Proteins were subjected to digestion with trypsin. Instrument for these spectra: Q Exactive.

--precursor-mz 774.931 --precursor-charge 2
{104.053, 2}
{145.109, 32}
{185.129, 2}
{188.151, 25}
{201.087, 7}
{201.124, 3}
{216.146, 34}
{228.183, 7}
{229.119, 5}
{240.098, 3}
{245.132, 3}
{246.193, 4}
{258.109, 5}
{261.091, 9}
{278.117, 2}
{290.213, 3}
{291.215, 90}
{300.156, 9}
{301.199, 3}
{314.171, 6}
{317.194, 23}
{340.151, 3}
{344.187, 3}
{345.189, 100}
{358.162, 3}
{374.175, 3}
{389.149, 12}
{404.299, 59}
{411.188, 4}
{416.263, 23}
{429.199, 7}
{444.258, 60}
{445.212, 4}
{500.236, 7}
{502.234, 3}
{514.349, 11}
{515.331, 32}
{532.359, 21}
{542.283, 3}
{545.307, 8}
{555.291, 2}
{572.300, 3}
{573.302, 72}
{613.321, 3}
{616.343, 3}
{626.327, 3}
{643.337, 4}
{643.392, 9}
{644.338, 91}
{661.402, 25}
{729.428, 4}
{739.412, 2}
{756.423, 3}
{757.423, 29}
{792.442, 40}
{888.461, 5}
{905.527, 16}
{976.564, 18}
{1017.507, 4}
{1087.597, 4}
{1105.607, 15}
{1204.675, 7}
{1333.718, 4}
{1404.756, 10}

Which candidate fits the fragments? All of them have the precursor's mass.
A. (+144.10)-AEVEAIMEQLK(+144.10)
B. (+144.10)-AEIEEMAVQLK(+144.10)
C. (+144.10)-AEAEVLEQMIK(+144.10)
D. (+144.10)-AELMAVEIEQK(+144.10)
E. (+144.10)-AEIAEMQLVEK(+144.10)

Answer: A
Number of matched b and y ions: 18 for A, 8 for B, 10 for C, 7 for D and 5 for E.

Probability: 99%
Annotation:
| m/z | ion |
|---|---|
| 104.053 | imm M |
| 145.109 | intact tag |
| 185.129 | internal AI |
| 188.151 | a1 |
| 201.087 | internal EA |
| 201.124 | internal EV-CO |
| 216.146 | b1 |
| 229.119 | internal EV |
| 240.098 | internal EQ-H2O |
| 245.132 | internal IM |
| 258.109 | internal EQ |
| 261.091 | internal ME |
| 291.215 | y1 |
| 300.156 | internal VEA |
| 314.171 | internal EAI |
| 317.194 | a2 |
| 340.151 | internal EVE-H2O |
| 345.189 | b2 |
| 358.162 | internal EVE |
| 374.175 | internal IME |
| 389.149 | internal MEQ |
| 404.299 | y2 |
| 416.263 | a3 |
| 429.199 | internal EVEA |
| 444.258 | b3 |
| 445.212 | internal EAIM |
| 502.234 | internal IMEQ |
| 514.349 | y3-H2O |
| 515.331 | y3-NH3 |
| 532.359 | y3 |
| 545.307 | a4 |
| 555.291 | b4-H2O |
| 573.302 | b4 |
| 616.343 | a5 |
| 626.327 | b5-H2O |
| 643.392 | y4-H2O |
| 644.338 | b5 |
| 661.402 | y4 |
| 729.428 | a6 |
| 739.412 | b6-H2O |
| 757.423 | b6 |
| 792.442 | y5 |
| 888.461 | b7 |
| 905.527 | y6 |
| 976.564 | y7 |
| 1017.507 | b8 |
| 1087.597 | y8-H2O |
| 1105.607 | y8 |
| 1204.675 | y9 |
| 1333.718 | y10 |